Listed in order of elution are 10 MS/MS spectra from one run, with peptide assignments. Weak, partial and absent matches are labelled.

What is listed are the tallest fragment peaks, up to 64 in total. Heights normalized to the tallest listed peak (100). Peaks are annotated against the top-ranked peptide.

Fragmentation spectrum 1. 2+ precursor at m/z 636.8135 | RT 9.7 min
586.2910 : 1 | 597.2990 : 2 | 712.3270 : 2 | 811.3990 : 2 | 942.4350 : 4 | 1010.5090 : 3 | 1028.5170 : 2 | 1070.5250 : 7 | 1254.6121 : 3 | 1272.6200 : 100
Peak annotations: {"597.2990": "y5", "712.3270": "y6", "811.3990": "y7", "942.4350": "y8", "1070.5250": "y9", "586.2910": "y10(2+)", "1028.5170": "b9", "1010.5090": "b9-H2O", "1272.6200": "precursor"}
Possible identities:
1. TTKMVDSKHPE [very high]
Mods: none
Explained intensity: 98%

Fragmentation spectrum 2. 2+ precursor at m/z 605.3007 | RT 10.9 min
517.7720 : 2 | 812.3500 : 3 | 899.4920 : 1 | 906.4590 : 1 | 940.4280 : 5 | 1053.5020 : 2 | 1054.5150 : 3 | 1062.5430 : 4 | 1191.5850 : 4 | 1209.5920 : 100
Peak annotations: {"940.4280": "y7", "1053.5020": "y8", "899.4920": "b8", "1062.5430": "b9", "1209.5920": "precursor"}
Possible identities:
1. GVIKDKEEYE [high]
Mods: none
Explained intensity: 89%

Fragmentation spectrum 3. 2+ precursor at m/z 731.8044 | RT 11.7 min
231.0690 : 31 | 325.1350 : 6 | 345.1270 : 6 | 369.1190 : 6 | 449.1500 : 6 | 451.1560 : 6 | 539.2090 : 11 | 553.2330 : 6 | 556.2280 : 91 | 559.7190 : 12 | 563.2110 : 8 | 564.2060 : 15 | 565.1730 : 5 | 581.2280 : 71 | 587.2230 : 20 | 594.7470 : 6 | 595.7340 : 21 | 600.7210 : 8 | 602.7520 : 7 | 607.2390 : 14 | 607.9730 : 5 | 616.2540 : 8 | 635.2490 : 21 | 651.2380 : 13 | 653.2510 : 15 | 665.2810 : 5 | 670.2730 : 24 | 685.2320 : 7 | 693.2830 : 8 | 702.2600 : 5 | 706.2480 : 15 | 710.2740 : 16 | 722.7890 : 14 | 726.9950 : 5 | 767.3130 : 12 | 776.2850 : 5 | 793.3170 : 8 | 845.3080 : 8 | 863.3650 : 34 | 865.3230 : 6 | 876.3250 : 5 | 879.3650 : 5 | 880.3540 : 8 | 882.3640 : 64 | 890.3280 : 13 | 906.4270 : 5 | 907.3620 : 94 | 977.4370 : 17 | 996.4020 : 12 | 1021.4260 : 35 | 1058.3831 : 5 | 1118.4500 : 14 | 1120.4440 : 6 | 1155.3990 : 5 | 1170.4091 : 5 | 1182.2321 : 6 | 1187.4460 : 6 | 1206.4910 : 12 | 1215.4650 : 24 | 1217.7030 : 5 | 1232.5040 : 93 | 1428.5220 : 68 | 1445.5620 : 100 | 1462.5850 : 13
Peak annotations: none made
Possible identities: no reliable match

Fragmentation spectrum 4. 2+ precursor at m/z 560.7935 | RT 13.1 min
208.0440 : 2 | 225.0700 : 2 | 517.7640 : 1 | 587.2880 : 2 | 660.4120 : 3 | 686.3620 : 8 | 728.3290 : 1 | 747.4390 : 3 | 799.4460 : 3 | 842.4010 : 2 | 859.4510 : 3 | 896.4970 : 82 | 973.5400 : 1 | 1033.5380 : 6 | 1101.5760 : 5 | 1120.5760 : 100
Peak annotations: {"587.2880": "y4", "686.3620": "y5", "799.4460": "y6", "896.4970": "y7", "1033.5380": "y8", "973.5400": "b8", "859.4510": "b7-NH3"}
Possible identities:
1. SHPIVWRPE [very high]
Mods: none
Explained intensity: 47%

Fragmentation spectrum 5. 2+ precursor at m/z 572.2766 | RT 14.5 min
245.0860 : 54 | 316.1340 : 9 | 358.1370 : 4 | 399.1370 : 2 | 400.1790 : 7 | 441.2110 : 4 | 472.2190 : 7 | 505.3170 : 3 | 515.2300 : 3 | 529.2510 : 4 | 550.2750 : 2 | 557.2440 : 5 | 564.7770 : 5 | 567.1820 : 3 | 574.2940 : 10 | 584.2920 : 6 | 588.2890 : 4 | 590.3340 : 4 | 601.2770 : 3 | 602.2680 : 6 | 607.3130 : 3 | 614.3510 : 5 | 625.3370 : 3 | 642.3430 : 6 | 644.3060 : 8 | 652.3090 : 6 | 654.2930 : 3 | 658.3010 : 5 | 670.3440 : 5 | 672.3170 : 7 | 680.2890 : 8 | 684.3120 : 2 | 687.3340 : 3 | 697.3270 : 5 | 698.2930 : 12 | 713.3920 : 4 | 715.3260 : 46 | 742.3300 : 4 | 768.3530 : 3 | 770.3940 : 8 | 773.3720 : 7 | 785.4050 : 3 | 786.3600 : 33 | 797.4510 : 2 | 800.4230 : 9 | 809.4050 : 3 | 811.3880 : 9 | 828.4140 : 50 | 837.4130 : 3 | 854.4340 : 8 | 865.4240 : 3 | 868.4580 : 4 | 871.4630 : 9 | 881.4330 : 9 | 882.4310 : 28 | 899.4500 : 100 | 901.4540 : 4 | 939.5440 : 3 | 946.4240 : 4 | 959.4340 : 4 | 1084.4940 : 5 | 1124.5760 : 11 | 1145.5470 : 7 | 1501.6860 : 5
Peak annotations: {"672.3170": "y6", "773.3720": "y7", "959.4340": "y9", "601.2770": "b6", "715.3260": "b7", "828.4140": "b8", "899.4500": "b9", "697.3270": "b7-H2O", "698.2930": "b7-NH3", "811.3880": "b8-NH3", "881.4330": "b9-H2O", "882.4310": "b9-NH3", "687.3340": "a7"}
Possible identities:
1. LAGETENIAPE [very high]
Mods: none
Explained intensity: 46%

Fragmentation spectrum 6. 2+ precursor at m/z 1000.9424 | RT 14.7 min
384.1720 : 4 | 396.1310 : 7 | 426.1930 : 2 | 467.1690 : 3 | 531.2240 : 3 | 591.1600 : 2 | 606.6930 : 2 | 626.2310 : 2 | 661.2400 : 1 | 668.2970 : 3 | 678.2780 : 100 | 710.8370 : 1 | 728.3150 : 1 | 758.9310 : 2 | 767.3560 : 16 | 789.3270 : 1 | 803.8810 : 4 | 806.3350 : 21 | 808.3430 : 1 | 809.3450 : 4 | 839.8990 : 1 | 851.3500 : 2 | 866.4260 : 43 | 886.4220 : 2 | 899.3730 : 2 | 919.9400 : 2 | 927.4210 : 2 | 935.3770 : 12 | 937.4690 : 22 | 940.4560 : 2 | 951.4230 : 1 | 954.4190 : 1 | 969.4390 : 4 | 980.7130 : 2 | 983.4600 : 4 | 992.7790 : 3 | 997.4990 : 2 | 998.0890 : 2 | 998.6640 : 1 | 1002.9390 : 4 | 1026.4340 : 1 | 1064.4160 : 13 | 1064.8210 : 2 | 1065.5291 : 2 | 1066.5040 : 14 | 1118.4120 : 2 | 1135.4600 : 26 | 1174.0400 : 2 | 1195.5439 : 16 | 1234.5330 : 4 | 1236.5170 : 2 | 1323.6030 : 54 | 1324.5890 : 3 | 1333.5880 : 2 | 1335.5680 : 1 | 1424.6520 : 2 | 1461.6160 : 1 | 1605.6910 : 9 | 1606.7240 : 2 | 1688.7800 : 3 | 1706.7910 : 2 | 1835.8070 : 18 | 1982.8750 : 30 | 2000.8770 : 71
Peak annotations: {"678.2780": "y6", "806.3350": "y7", "935.3770": "y8", "1064.4160": "y9", "1135.4600": "y10", "1234.5330": "y11", "1333.5880": "y12", "668.2970": "b6", "767.3560": "b7", "866.4260": "b8", "937.4690": "b9", "1066.5040": "b10", "1195.5439": "b11", "1323.6030": "b12", "1706.7910": "b16", "661.2400": "y6-NH3", "1688.7800": "b16-H2O", "1835.8070": "b17-H2O", "2000.8770": "precursor", "531.2240": "internal PNATM(ox)"}
Possible identities:
1. PPTEDQVVAEEQPNATM(ox)E [high]
Mods: oxidation on M17
Explained intensity: 77%

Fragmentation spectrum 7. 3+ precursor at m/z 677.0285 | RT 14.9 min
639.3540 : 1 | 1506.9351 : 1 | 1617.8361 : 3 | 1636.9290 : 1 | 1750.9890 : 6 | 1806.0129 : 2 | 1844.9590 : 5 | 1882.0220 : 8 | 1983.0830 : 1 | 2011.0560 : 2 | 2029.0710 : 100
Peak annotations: {"1617.8361": "y15", "1844.9590": "y17", "1750.9890": "b17", "1882.0220": "b18", "2029.0710": "precursor"}
Possible identities:
1. LANLGVKARDGKLAVEDME [high]
Mods: none
Explained intensity: 93%

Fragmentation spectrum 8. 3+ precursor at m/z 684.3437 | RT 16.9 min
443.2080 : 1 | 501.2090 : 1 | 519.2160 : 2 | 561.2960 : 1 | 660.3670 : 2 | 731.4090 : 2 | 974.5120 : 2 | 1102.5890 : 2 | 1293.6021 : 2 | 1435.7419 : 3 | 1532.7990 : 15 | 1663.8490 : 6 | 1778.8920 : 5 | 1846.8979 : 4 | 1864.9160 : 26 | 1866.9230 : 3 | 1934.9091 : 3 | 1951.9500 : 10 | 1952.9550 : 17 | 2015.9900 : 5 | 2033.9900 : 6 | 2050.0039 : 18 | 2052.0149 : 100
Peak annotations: {"561.2960": "y4", "660.3670": "y5", "731.4090": "y6", "974.5120": "y8", "1102.5890": "y9", "1435.7419": "y11", "1532.7990": "y12", "1663.8490": "y13", "1864.9160": "y15", "1951.9500": "y16", "519.2160": "b5", "1846.8979": "y15-H2O", "1934.9091": "y16-NH3", "501.2090": "b5-H2O", "1952.9550": "y16 13C"}
Possible identities:
1. VSSNMPWFKGWAVERKE [very high]
Mods: none
Explained intensity: 41%

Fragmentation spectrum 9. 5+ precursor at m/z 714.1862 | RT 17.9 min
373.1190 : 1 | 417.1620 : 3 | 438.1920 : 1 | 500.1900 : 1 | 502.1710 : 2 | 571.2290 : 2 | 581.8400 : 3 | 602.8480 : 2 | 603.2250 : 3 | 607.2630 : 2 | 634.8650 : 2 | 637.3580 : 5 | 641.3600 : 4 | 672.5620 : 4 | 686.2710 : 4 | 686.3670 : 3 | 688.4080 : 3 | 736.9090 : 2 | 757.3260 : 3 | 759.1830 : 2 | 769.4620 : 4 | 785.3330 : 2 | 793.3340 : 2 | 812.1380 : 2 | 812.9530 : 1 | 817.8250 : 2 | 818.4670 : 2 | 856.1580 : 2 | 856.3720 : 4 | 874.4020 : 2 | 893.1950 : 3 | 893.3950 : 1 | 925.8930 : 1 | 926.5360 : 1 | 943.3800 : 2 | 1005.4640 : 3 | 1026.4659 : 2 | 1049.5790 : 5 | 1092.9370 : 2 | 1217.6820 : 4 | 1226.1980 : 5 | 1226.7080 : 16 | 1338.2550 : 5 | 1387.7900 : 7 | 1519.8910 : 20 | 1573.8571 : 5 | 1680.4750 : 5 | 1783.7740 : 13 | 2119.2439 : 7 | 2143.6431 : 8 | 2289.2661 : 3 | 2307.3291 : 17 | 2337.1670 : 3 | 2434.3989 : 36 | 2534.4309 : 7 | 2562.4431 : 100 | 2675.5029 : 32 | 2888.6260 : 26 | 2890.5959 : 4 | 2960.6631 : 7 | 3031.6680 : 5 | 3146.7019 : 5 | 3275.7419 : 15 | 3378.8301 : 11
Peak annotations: {"607.2630": "y6", "793.3340": "y8", "1005.4640": "y10", "769.4620": "b6", "1519.8910": "b13", "2434.3989": "b21", "1217.6820": "b21(2+)", "812.1380": "b21(3+)", "2562.4431": "b22", "2675.5029": "b23", "1338.2550": "b23(2+)", "1387.7900": "b24(2+)", "2960.6631": "b26", "3031.6680": "b27", "3146.7019": "b28", "1573.8571": "b28(2+)", "1049.5790": "b28(3+)", "3275.7419": "b29", "2289.2661": "b20-NH3", "2534.4309": "a22", "417.1620": "internal ADET"}
Possible identities:
1. LRTRIEPIPKTVDPKLYVADQQLVDAADETTA [high]
Mods: none
Explained intensity: 59%

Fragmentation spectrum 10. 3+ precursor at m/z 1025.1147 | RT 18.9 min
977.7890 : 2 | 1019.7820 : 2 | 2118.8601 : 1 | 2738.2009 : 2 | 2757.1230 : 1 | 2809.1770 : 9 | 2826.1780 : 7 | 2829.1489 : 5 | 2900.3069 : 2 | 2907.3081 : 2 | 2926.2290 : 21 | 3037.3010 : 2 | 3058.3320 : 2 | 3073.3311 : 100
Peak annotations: {"2118.8601": "b18", "2926.2290": "b26", "2757.1230": "y24-NH3", "2738.2009": "b24-H2O", "2809.1770": "b25-H2O", "3073.3311": "precursor"}
Possible identities:
1. IDANFFKFDGM(ox)DDELTDQM(ox)SKSSTAVE [low]

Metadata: Sample: Caenorhabditis elegans. Digestion: Glu-C.